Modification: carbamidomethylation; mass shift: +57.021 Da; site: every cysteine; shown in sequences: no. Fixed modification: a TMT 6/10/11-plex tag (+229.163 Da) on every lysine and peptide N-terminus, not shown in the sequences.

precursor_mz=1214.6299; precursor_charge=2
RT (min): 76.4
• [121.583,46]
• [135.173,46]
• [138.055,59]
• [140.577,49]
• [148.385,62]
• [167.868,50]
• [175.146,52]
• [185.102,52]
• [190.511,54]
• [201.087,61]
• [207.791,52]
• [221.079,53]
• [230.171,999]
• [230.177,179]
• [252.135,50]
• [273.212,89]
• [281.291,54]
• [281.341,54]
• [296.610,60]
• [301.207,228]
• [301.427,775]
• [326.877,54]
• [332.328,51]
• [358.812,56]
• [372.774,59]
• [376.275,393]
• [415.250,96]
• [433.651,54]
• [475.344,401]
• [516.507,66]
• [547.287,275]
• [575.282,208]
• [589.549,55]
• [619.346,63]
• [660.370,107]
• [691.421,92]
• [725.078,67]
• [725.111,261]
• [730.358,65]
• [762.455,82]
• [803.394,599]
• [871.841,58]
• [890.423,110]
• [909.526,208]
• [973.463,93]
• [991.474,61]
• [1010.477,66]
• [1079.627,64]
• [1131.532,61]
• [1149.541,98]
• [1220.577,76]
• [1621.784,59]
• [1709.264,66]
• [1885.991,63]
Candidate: ANCIDSTASAEAVFASEVK (prob. 0.99)
Mods: only the fixed ones | Molecular formula: C98[13C]8H172N24[15N]2O36S | Monoisotopic mass: 2427.2357 Da | Precursor error: +3.9 ppm | Explained intensity: 59% | Bond coverage: 14 of 18 | Source protein: rRNA 2'-O-methyltransferase fibrillarin (Fbl, P35550) | Observed mass: 2427.245 Da
Explained peaks: 376.28 (y1); 475.34 (y2); 691.42 (y4); 762.46 (y5); 909.53 (y6); 1079.63 (y8); 301.21 (b1); 415.25 (b2); 575.28 (b3); 803.39 (b5); 890.42 (b6); 991.47 (b7); 1149.54 (b9); 1220.58 (b10); 973.46 (b7-H2O); 1131.53 (b9-H2O); 273.21 (a1); 547.29 (a3); 201.09 (internal AE); 230.17 (tag ion)

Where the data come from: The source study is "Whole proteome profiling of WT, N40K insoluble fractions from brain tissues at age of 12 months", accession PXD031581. The analysed material came from Mus musculus. Sample conditions: run type: fraction series; material: hippocampus; time: 12 months of age; extract: RIPA-insoluble fraction (8 M urea, 2% SDS); tmt mix: wild type and N40K transgenic; fraction: 36. Peptides were produced with trypsin as the protease. Acquired on Q Exactive HF with HCD.